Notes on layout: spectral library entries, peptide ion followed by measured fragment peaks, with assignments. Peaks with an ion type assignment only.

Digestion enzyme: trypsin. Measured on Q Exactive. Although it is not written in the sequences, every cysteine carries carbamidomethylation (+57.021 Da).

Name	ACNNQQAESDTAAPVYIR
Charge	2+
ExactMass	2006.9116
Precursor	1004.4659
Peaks
101.071;3 [immonium Q]
133.043;6 [immonium C(cam)]
169.134;3 [internal-PV-CO]
175.120;35 [y(1)]
197.129;3 [internal-PV]
204.081;3 [a(2)]
229.094;8 [internal-NN]
232.076;26 [b(2)]
243.109;3 [internal-NQ]
275.082;6 [internal-CN]
288.203;11 [y(2)]
346.118;8 [b(3)]
357.154;7 [internal-NNQ]
360.193;12 [internal-PVY]
389.126;3 [internal-CNN]
434.241;7 [y(3)-NH3]
443.134;6 [b(4)-NH3]
451.266;19 [y(3)]
460.162;9 [b(4)]
550.340;2 [y(4)]
571.193;11 [b(5)-NH3]
588.221;13 [b(5)]
630.363;5 [y(5)-NH3]
647.390;100 [y(5)]
699.249;10 [b(6)-NH3]
718.429;40 [y(6)]
770.291;2 [b(7)-NH3]
789.467;17 [y(7)]
890.513;53 [y(8)]
1092.572;65 [y(10)]
1203.602;5 [y(11)-H2O]
1221.616;57 [y(11)]
1292.653;96 [y(12)]
1402.696;8 [y(13)-H2O]
1403.674;20 [y(13)-NH3]
1531.731;4 [y(14)-NH3]
1548.782;4 [y(14)]
//
Confidence: very high

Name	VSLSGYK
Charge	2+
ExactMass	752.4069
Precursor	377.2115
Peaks
129.102;44 [y(1)-H2O]
130.086;28 [y(1)-NH3]
136.076;53 [immonium Y]
145.061;3 [internal-SG]
147.113;54 [y(1)]
159.113;38 [a(2)]
169.096;4 [b(2)-H2O]
173.128;36 [internal-SL-CO]
183.113;5 [internal-SL-H2O]
187.108;19 [b(2)]
201.124;25 [internal-SL]
240.134;10 [internal-LSG-H2O]
258.145;5 [internal-LSG]
270.144;1 [internal-SLS-H2O]
288.155;3 [internal-SLS]
290.114;1 [internal-SGY-H2O]
308.122;7 [internal-SGY]
310.176;35 [y(2)]
319.165;9 [y(6)-NH3 2+]
345.177;6 [internal-SLSG]
367.198;39 [y(3)]
436.221;6 [y(4)-H2O]
454.229;86 [y(4)]
567.314;35 [y(5)]
636.334;5 [y(6)-H2O]
637.324;1 [y(6)-NH3]
654.348;100 [y(6)]
//
Confidence: very high

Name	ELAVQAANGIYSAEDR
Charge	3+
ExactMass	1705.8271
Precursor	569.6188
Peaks
102.056;4 [a(1)]
112.087;4 [immonium R-NH3]
131.081;3 [internal-SA-CO]
136.076;60 [immonium Y]
141.066;3 [internal-SA-H2O]
158.093;7 [y(1)-NH3]
159.076;4 [internal-SA]
172.072;7 [internal-NG]
172.108;3 [internal-QA-CO]
175.119;38 [y(1)]
186.088;3 [internal-AN]
200.103;5 [internal-QA]
201.087;3 [internal-AE]
215.140;29 [a(2)]
223.108;6 [internal-YS-CO]
225.124;5 [b(2)-H2O]
228.134;7 [internal-VQ]
233.092;4 [internal-YS-H2O]
243.110;4 [internal-ANG]
243.134;10 [b(2)]
251.103;4 [internal-YS]
271.141;4 [internal-QAA]
273.120;9 [y(2)-NH3]
290.146;25 [y(2)]
296.162;8 [b(3)-H2O]
299.172;10 [internal-AVQ]
314.145;3 [internal-AANG]
314.175;9 [b(3)]
370.209;4 [internal-AVQA]
395.230;6 [b(4)-H2O]
419.190;8 [y(3)]
490.226;16 [y(4)]
523.288;3 [b(5)-H2O]
577.260;58 [y(5)]
594.323;6 [b(6)-H2O]
722.307;4 [y(6)-H2O]
723.302;6 [y(6)-NH3]
740.322;100 [y(6)]
836.419;7 [b(9)-H2O]
853.406;3 [y(7)]
910.430;11 [y(8)]
//
Confidence: very high

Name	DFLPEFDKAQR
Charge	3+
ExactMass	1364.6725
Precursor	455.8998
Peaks
101.070;16 [immonium Q]
102.056;1 [immonium E]
112.087;2 [immonium R-NH3]
120.081;58 [immonium F]
175.119;14 [y(1)]
183.150;3 [internal-LP-CO]
199.108;32 [internal-PE-CO]
200.140;2 [internal-KA]
211.144;3 [internal-LP]
227.104;21 [internal-PE]
235.108;100 [a(2)]
244.130;2 [internal-DK]
245.093;3 [b(2)-H2O]
251.659;2 [y(4) 2+]
263.104;15 [b(2)]
303.178;3 [y(2)]
374.173;2 [internal-PEF]
374.216;14 [y(3)]
485.281;1 [y(4)-NH3]
489.200;2 [internal-PEFD]
502.311;32 [y(4)]
617.339;16 [y(5)]
764.405;44 [y(6)]
893.452;33 [y(7)]
990.504;41 [y(8)]
//
Confidence: very high

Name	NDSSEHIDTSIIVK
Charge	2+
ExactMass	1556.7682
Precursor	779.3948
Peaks
110.070;45 [immonium H]
129.103;64 [y(1)-H2O]
130.087;66 [y(1)-NH3]
147.113;100 [y(1)]
202.083;12 [a(2)]
213.051;7 [b(2)-NH3]
223.155;4 [internal-HI-CO]
230.078;43 [b(2)]
246.182;68 [y(2)]
249.099;4 [internal-EH-H2O]
251.151;11 [internal-HI]
267.110;7 [internal-EH]
299.100;7 [b(3)-H2O]
317.109;7 [b(3)]
354.141;3 [internal-SEH]
359.267;23 [y(3)]
386.132;5 [b(4)-H2O]
417.197;10 [internal-IDTS]
441.174;5 [b(8)-NH3 2+]
513.302;5 [y(9) 2+]
515.177;5 [b(5)-H2O]
642.248;25 [a(6)]
653.223;10 [b(6)-NH3]
660.431;6 [y(6)]
670.244;47 [b(6)]
755.333;10 [a(7)]
766.305;8 [b(7)-NH3]
775.459;18 [y(7)]
783.329;39 [b(7)]
888.539;14 [y(8)]
898.362;21 [b(8)]
981.402;9 [b(9)-H2O]
982.375;5 [b(9)-NH3]
999.394;12 [b(9)]
1025.594;13 [y(9)]
1068.428;96 [b(10)-H2O]
1086.427;39 [b(10)]
1181.510;69 [b(11)-H2O]
1199.516;19 [b(11)]
1295.563;4 [b(12)-NH3]
1312.592;14 [b(12)]
//
Confidence: very high

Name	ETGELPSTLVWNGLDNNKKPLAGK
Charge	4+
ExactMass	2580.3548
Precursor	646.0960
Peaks
102.056;26 [a(1)]
129.102;68 [y(1)-H2O]
130.086;15 [y(1)-NH3]
147.113;28 [y(1)]
157.097;8 [internal-PS-CO]
157.133;9 [internal-LA-CO]
159.092;100 [immonium W]
167.082;9 [internal-PS-H2O]
172.071;12 [internal-NG]
183.149;16 [internal-LP-CO]
185.093;26 [internal-PS]
185.129;10 [internal-LA]
187.072;69 [internal-GE]
187.144;9 [internal-TL-CO]
197.128;8 [internal-TL-H2O]
204.134;33 [y(2)]
211.144;15 [internal-LP]
213.087;17 [b(2)-H2O]
215.139;9 [internal-TL]
275.171;34 [y(3)]
282.181;8 [internal-PLA]
288.119;14 [b(3)]
300.156;12 [internal-GEL]
301.129;8 [internal-WN]
399.150;30 [b(4)-H2O]
399.224;14 [internal-LPST]
485.309;78 [y(5)]
512.236;6 [b(5)-H2O]
530.246;14 [b(5)]
613.403;23 [y(6)]
741.498;9 [y(7)]
797.371;9 [b(8)-H2O]
815.380;6 [b(8)]
827.455;14 [y(15) 2+]
1254.704;52 [y(12)]
1351.726;28 [y(13)-NH3]
1368.757;41 [y(13)]
1537.806;19 [y(14)-NH3]
1554.847;57 [y(14)]
//
Confidence: very high